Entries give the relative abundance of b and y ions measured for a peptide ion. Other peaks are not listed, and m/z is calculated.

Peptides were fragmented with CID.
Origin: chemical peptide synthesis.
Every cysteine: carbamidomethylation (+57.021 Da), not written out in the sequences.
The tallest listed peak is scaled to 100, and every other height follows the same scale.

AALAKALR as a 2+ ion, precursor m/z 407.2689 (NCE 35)
143.081 5 b2
175.119 8 y1
244.171 7 y4++
256.166 25 b3
279.690 11 y5++
288.203 7 y2
327.203 10 b4
336.232 100 y6++
359.240 40 y3
371.750 27 y7++
455.298 2 b5
487.335 59 y4
526.335 3 b6
558.372 67 y5
639.419 4 b7
671.456 19 y6

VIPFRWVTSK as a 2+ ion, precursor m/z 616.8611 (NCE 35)
213.160 2 b2
234.145 1 y2
335.193 2 y3
510.785 100 y8++
567.327 4 y9++
898.530 3 b7
999.577 2 b8
1020.562 21 y8
1086.609 1 b9

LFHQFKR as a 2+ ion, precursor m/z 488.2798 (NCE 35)
175.119 9 y1
261.160 5 b2
303.214 2 y2
358.204 100 y5++
398.219 13 b3
401.224 1 b6++
431.738 16 y6++
450.282 13 y3
526.277 5 b4
578.341 23 y4
673.346 5 b5
715.400 26 y5
801.441 9 b6

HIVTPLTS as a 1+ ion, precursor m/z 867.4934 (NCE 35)
251.150 9 b2
350.219 19 b3
417.234 55 y4
451.266 100 b4
518.282 40 y5
548.319 4 b5
617.350 23 y6
661.403 47 b6
730.435 6 y7
762.451 93 b7

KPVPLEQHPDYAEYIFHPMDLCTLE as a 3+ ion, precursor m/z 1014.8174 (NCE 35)
522.223 4 y4
571.304 22 b10++
635.307 4 y5
652.835 4 b11++
664.403 9 b6
688.323 9 y11++
752.875 30 b13++
769.855 9 y12++
792.461 4 b7
834.376 39 y13++
869.894 9 y14++
881.374 9 y7
890.949 61 b15++
929.520 35 b8
951.426 22 y15++
964.483 74 b16++
978.427 96 y8
1033.013 100 b17++
1057.466 17 y17++
1115.486 17 y9
1147.059 30 b19++
1204.573 35 b20++
1261.115 22 b21++
1262.554 43 y10
1341.130 65 b22++
1359.614 22 y22++
1375.700 9 b12
1391.654 57 b23++
1448.196 9 b24++
1457.675 17 y24++
1538.702 4 y12